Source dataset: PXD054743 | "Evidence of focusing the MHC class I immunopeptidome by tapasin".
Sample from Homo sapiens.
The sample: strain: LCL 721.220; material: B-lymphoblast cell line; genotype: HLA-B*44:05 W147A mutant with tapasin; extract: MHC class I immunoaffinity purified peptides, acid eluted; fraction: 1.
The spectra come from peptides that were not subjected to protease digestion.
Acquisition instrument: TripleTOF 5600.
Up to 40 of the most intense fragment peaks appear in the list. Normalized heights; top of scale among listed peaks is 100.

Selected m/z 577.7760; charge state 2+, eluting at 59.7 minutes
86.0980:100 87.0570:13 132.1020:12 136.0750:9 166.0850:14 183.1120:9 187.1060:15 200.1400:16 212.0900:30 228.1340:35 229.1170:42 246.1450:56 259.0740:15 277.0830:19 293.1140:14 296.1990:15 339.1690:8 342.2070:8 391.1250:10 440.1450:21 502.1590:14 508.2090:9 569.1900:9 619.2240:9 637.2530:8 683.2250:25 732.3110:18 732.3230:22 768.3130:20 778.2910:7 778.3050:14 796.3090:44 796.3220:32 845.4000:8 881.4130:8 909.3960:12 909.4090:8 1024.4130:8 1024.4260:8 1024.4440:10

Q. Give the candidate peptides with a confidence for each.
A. YEM[Oxidation]EGGLLNL (confident, 99%)

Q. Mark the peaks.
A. imm(L/I) 86.0980; y2 246.1450; y2-NH3 229.1170; y2-H2O 228.1340; b7 796.3220; b6 683.2250; b7-CH4SO 732.3230; b3 440.1450; internal EM[Oxidation] 277.0830; internal EM[Oxidation]-H2O 259.0740; b7-H2O 778.3050; b2 293.1140; b8 909.3960; y1 132.1020; internal M[Oxidation]EGG 391.1250; imm(Y) 136.0750; b4 569.1900; y8-NH3 845.4000; y3-NH3 342.2070

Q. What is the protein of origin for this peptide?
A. Coiled-coil domain-containing protein 28B (CCDC28B, Q9BUN5), residues 89 to 98.

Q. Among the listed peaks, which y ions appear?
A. y1 and y2.

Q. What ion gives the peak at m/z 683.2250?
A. At m/z 683.2250: b6, corresponding to the first 6 residues (YEMEGG), charge 1+.

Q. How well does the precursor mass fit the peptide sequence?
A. Referenced to the computed m/z of 577.7735, the error is +4.3 ppm.